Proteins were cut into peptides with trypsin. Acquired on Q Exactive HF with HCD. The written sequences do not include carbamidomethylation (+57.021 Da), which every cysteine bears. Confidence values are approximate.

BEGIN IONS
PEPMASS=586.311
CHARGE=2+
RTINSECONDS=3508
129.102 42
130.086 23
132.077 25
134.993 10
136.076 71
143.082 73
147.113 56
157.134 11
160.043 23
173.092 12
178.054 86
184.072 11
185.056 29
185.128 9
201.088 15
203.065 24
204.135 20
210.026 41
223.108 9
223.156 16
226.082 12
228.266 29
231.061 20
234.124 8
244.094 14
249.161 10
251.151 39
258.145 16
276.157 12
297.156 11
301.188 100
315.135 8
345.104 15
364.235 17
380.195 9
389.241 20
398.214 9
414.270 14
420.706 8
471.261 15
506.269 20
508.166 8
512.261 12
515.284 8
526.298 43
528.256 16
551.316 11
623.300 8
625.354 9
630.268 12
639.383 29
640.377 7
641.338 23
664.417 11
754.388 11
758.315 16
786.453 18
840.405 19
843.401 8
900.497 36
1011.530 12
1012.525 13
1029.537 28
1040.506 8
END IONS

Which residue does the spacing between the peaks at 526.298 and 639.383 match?
Taking the difference yields 113.085, in agreement with leucine or isoleucine (L/I), residue mass 113.084.

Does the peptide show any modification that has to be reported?
No, none to report.

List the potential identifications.
AAENFLHLKE (confidence 99%)

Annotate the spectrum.
143.082 (b2) | 526.298 (y4) | 900.497 (y7) | 639.383 (y5) | 1029.537 (y8) | 389.241 (y3) | 506.269 (y8-H2O++) | 786.453 (y6) | 364.235 (int. LHL) | 258.145 (y2-H2O) | 1012.525 (y8-H2O M+1) | 276.157 (y2) | 1011.530 (y8-H2O) | 512.261 (int. NFLH)

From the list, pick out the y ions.
y2, y3, y4, y5, y6, y7 and y8.

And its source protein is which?
Fatty acid synthase (DBV15_08822, A0A4S2K9N7, Temnothorax longispinosus), residues 2249 to 2258.

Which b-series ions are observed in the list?
b2.